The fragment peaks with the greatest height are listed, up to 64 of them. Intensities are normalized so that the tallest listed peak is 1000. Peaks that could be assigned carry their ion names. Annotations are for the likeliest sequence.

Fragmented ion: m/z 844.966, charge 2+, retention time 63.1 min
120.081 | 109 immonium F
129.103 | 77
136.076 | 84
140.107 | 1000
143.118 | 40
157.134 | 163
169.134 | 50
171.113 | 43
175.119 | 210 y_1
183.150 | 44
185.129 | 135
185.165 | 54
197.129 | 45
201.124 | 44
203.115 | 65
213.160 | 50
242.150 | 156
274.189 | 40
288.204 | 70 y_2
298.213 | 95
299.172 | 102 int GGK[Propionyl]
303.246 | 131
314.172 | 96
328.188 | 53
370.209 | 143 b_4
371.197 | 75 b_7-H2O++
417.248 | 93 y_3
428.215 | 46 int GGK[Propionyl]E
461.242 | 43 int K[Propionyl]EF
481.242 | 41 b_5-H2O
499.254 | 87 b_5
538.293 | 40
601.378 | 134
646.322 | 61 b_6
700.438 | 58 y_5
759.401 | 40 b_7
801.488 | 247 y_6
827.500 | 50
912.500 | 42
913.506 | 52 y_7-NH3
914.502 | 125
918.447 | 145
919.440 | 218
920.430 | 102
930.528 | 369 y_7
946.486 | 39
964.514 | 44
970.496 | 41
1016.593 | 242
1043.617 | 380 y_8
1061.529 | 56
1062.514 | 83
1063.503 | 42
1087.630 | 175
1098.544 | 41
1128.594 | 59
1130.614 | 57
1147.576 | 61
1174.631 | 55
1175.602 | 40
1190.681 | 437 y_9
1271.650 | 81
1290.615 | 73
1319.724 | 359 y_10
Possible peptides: {"AGGK[Propionyl]EFLETVK[Propionyl]ELR": "90%"}
Elemental formula: C76H125N19O24
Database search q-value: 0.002
Neutral mass: 1687.917 Da
Residues the ladder does not order: A1-K4, V10-K11

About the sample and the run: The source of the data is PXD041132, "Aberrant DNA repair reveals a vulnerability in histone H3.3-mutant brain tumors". Sample origin: Homo sapiens. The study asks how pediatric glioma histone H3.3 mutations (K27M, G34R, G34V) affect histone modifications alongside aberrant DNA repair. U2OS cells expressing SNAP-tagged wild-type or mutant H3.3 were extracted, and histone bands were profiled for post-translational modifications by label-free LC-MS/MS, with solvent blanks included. Experimental condition: strain: U2OS; material: cells (histone gel bands from total extract). The proteins were cleaved with trypsin. For these measurements the instrument was Q Exactive HF and fragmentation was done by HCD.